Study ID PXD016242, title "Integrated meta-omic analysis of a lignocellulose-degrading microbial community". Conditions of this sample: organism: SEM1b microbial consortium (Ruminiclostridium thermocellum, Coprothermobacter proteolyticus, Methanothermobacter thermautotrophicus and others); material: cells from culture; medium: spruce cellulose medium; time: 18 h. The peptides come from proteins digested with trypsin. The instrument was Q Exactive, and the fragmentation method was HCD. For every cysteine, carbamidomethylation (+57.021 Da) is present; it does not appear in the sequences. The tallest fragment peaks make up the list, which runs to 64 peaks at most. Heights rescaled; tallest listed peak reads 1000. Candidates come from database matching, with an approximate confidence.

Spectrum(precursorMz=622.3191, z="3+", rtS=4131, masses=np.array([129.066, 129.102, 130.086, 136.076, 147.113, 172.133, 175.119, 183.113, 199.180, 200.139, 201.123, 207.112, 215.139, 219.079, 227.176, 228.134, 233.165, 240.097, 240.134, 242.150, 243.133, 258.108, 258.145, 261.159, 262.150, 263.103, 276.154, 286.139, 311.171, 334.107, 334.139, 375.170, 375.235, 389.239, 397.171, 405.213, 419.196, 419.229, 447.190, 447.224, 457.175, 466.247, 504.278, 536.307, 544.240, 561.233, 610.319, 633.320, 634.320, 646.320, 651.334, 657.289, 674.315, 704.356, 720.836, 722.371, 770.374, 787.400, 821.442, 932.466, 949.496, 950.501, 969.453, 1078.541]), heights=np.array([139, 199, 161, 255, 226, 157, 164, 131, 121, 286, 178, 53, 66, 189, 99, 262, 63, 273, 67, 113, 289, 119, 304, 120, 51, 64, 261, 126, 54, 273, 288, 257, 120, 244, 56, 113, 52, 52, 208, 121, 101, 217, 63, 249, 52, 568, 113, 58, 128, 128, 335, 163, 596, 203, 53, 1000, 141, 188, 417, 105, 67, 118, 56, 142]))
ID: NLM(ox)ADILEQVADFLEK (prob. 0.99)
Formula: C82H133N19O28S; Monoisotopic mass: 1863.9288 Da; Precursor error: +3.6 ppm; Share of listed intensity explained: 80%
Identified fragments:
y6	722.371
b6	674.315
b5	561.233
y7	821.442
y5	651.334
y2-H2O	258.145
LE internal	243.133
ADF internal	334.139
a2	200.139
EQ-H2O internal	240.097
M(ox)AD internal	334.107
b2	228.134
y2	276.154
b3	375.170
y4	536.307
y3	389.239
y1	147.113
y8-H2O++	466.247
LM(ox)AD internal	447.190
y6-H2O	704.356
y1-H2O	129.102
M(ox)A internal	219.079
b7	787.400
b6-NH3	657.289
y1-NH3	130.086
y9	1078.541
b7-NH3	770.374
a6	646.320
VAD internal	286.139
IL-CO internal	199.180
ADFL internal	447.224
FL internal	261.159
EQ internal	258.108
b6-CH4SO	610.319
y8-NH3	932.466
IL internal	227.176
y8	949.496
LE-CO internal	215.139
DF internal	263.103
FL-CO internal	233.165
y5-H2O	633.320
b3-CH4SO	311.171